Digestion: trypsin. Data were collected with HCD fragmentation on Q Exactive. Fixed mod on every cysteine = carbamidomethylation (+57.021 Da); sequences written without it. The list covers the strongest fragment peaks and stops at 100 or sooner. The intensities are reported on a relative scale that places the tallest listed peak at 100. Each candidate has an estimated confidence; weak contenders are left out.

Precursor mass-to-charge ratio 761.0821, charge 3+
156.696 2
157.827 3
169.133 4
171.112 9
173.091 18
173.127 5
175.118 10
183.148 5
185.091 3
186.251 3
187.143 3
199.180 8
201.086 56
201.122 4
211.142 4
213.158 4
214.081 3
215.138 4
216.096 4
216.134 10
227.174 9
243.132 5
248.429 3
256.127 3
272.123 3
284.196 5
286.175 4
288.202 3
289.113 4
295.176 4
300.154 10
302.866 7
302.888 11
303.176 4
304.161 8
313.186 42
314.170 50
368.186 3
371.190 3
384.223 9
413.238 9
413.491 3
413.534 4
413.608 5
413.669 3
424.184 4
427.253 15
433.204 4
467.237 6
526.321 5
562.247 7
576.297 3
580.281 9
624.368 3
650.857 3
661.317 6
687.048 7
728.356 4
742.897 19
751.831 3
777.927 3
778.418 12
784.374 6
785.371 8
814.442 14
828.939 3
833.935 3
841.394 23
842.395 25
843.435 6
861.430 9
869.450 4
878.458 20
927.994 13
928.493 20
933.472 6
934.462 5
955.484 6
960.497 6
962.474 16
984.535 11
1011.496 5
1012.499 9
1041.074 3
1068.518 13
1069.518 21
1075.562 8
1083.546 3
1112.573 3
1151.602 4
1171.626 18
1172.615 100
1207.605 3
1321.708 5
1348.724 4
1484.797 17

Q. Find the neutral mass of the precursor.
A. (m/z − 1.00728) × 3 = 2280.224 Da.

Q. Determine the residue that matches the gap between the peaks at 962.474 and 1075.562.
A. The distance between the peaks is 113.088, which fits the residue mass of leucine or isoleucine (L/I), 113.084.

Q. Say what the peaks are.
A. 171.112 (int. VA), 173.091 (a2), 173.127 (int. TV-CO), 175.118 (y1), 183.148 (int. PI-CO), 185.091 (int. PS), 187.143 (int. IT-CO), 199.180 (int. LL-CO), 201.086 (b2), 201.122 (int. TV), 211.142 (int. PI), 213.158 (int. LV), 215.138 (int. IT), 216.134 (int. SK), 227.174 (int. LL), 243.132 (int. EL), 256.127 (int. APS), 272.123 (int. AEA), 284.196 (int. LVA), 286.175 (a3), 295.176 (int. PSK-H2O), 300.154 (int. VAE), 304.161 (y2), 313.186 (int. PSK), 314.170 (b3), 371.190 (int. VAEA), 384.223 (int. APSK), 413.238 (int. LVAE), 427.253 (b4), 433.204 (y3), 526.321 (b5), 562.247 (y4), 624.368 (int. PSKPIT), 650.857 (y11²⁺), 661.317 (y5), 742.897 (y13²⁺), 778.418 (y14²⁺), 833.935 (y15-H2O²⁺), 861.430 (y7), 869.450 (y16-H2O²⁺), 878.458 (y16²⁺), 927.994 (y17²⁺), 928.493 (y17²⁺ isotope), 962.474 (y8), 984.535 (y18²⁺), 1041.074 (y19²⁺), 1075.562 (y9), 1172.615 (y10), 1484.797 (y13)

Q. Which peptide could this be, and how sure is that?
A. AELLVAEAPSKPITVTVEEQ(deam)R
Conf.: 0.98

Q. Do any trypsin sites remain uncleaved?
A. Zero missed sites.

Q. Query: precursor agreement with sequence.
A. The m/z should be 761.0810 in theory, so the error is +1.4 ppm.